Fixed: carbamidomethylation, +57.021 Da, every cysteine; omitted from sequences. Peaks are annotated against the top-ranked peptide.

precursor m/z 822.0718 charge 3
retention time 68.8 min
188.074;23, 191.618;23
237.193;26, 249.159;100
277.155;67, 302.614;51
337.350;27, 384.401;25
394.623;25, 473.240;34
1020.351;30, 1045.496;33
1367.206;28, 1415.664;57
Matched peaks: 249.159: a(2)+; 277.155: b(2)+; 473.240: y(4)+; 1045.496: y(9)+; 1415.664: y(12)+
Best candidate: YLVSQGCIKPLCDLLACPDNK (prob. 60%)
Precursor neutral mass: 2463.194 Da

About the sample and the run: This one is from Aspergillus brasiliensis CBS 101740. Sample details: strain: CBS 101740; material: conidia; treatment: untreated control; dose: 0 J/cm2. Proteins were digested with trypsin. The experiment used Q Exactive HF as its mass spectrometer.